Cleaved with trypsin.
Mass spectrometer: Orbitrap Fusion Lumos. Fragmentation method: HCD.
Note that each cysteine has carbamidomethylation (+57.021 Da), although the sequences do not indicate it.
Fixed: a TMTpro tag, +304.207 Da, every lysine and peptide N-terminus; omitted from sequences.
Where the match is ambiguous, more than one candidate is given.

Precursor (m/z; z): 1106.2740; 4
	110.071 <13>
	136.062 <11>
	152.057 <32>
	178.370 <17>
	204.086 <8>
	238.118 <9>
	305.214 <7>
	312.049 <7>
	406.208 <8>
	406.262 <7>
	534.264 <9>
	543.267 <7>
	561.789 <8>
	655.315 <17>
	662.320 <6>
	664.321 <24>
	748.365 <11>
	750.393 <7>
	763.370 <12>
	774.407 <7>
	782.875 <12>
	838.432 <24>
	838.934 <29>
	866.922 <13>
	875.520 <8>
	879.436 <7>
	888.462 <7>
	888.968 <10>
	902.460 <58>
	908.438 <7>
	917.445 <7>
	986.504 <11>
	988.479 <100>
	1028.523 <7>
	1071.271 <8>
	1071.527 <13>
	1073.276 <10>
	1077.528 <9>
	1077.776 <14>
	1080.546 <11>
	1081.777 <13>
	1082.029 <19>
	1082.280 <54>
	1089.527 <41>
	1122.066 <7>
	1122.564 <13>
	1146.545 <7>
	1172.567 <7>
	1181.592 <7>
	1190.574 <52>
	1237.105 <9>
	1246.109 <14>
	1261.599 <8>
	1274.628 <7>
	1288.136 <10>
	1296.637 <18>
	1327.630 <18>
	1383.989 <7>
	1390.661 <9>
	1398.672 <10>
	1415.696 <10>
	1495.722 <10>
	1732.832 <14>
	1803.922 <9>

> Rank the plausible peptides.
TQSEESRPQSLQQPATSTTETPAS[Phospho]PAHTTPQTQNTSGR (secure, 99%)

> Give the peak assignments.
immonium H 110.071 | cleaved tag 305.214 | b1 406.262 | y5 534.264 | b7²⁺ 561.789 | y12-H2O²⁺ 655.315 | y6 662.320 | y12²⁺ 664.321 | y14²⁺ 748.365 | b4 750.393 | y7 763.370 | b11²⁺ 774.407 | y15-H3PO4²⁺ 782.875 | b12²⁺ 838.432 | b12²⁺ 13C 838.934 | y17-H3PO4²⁺ 866.922 | b5 879.436 | b13²⁺ 902.460 | y18-H3PO4²⁺ 917.445 | b15²⁺ 986.504 | y9 988.479 | b16-NH3²⁺ 1028.523 | b17²⁺ 1080.546 | precursor-H3PO4⁴⁺ 1081.777 | precursor-H3PO4⁴⁺ 13C 1082.029 | precursor-H3PO4⁴⁺ 13C2 1082.280 | y10 1089.527 | b18-H2O²⁺ 1122.066 | b7 1122.564 | y11-H2O 1172.567 | b19²⁺ 1181.592 | y11 1190.574 | b20-H2O²⁺ 1237.105 | b20²⁺ 1246.109 | b21²⁺ 1296.637 | y12 1327.630 | y13 1398.672 | y14 1495.722 | y17-H3PO4 1732.832 | b13 1803.922